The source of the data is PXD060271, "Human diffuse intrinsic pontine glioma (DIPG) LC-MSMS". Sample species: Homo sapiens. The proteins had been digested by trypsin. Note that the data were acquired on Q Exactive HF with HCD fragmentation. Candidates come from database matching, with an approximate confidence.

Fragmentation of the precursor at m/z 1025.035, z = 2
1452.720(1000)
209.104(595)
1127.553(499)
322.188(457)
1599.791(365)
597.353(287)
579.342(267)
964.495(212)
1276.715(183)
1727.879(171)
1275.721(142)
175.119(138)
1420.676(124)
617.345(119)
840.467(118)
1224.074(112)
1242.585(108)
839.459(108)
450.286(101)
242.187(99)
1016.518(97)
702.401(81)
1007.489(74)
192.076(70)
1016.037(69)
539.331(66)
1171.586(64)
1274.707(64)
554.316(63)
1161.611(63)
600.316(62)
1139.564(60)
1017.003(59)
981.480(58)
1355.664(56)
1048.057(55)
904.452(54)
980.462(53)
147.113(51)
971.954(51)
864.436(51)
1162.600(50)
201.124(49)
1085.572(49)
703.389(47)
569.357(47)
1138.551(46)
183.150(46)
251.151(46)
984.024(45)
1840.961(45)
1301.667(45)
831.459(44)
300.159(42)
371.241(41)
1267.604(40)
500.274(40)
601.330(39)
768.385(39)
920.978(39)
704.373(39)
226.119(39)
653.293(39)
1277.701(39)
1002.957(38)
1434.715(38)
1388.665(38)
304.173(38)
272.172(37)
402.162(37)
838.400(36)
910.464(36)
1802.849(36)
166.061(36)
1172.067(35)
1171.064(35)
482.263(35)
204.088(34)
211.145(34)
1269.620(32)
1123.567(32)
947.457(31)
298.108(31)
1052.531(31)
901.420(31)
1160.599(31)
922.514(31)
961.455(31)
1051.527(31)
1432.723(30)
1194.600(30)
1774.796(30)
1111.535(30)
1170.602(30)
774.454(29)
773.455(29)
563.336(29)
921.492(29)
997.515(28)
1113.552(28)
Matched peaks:
175.119  y1 +R
617.345  y5
704.373  y6 +S
964.495  y8 +PY
1127.553  y9 +Y
1242.585  y10 +D
1355.664  y11 +I
1452.720  y12 +P
1599.791  y13 +F
1840.961  y15 +IK
920.978  y15 2+
209.104  b2 +AH
322.188  b3 +I
450.286  b4 +K
597.353  b5 +F
922.514  b8 +PID
1085.572  b9 +Y
1432.723  b12 +PYS
1727.879  b15 +PPT
864.436  b15 2+
600.316  y5-NH3
947.457  y8-NH3
1434.715  y12-H2O
304.173  b3-H2O
579.342  b5-H2O
569.357  a5
1016.037  parent-H2O 2+
1016.518  parent-NH3 2+
183.150  int PI-CO
211.145  int PI
242.187  int IK
251.151  int HI
Possible identities:
* AHIKFPIDYPYSPPTFR (confidence 0.99)
PTMs: none
Elemental formula: C100H141N23O24
Explained intensity: 61%
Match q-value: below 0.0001
Protein match: Ubiquitin-conjugating enzyme E2 R2 (UBE2R2, Q712K3)
Location: 60-76
Species: Homo sapiens
Observed mass: 2048.055 Da
Order not fixed by the main ion series: A1-H2, P10-Y11, P13-T15